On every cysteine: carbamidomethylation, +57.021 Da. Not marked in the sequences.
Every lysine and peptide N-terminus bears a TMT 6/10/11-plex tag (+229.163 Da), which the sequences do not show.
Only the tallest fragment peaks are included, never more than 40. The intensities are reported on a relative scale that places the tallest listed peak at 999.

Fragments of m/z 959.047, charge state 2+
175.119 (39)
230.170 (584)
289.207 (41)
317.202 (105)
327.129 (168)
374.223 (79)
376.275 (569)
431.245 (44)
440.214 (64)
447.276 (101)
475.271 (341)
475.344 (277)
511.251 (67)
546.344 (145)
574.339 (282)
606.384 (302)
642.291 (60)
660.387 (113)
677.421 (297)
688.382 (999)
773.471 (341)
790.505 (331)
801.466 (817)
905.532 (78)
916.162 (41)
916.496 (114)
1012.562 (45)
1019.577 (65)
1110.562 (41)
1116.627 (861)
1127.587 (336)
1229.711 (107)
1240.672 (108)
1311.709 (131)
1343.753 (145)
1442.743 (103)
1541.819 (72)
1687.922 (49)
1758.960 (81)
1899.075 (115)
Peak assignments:
* 376.28 = y1
* 475.34 = y2
* 606.38 = y3
* 677.42 = y4
* 790.51 = y5
* 905.53 = y6
* 1019.58 = y7
* 1116.63 = y8
* 1229.71 = y9
* 1343.75 = y10
* 317.20 = b1
* 374.22 = b2
* 475.27 = b3
* 574.34 = b4
* 688.38 = b5
* 801.47 = b6
* 1012.56 = b8
* 1127.59 = b9
* 1240.67 = b10
* 1311.71 = b11
* 1442.74 = b12
* 1541.82 = b13
* 773.47 = y5-NH3
* 1110.56 = b9-NH3
* 289.21 = a1
* 447.28 = a3
* 546.34 = a4
* 660.39 = a5
* 327.13 = int PND
* 440.21 = int LPND
* 511.25 = int PNDIA
* 642.29 = int PNDIAM
* 230.17 = cleaved tag
Best candidate: SGTVNLPNDIAMVK
Confidence in the match: 99%
Intensity explained: 94% | Bonds covered: 13 of 13 | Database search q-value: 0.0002 | Observed mass: 1916.079 Da

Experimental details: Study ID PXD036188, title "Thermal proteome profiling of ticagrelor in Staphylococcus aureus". Sample: Staphylococcus aureus. Two-dimensional thermal proteome profiling (temperature and ticagrelor concentration) was used to find proteins whose stability or abundance changes when Staphylococcus aureus lysate or live cells are exposed to the antiplatelet drug ticagrelor. This was part of a study of drug combinations in Gram-positive bacteria, where ticagrelor synergised with cationic antibiotics. Conditions of this sample: tmt mix: ticagrelor doses and temperatures (2D thermal proteome profiling). For digestion, trypsin was used. Tandem mass spectra were obtained on Q Exactive.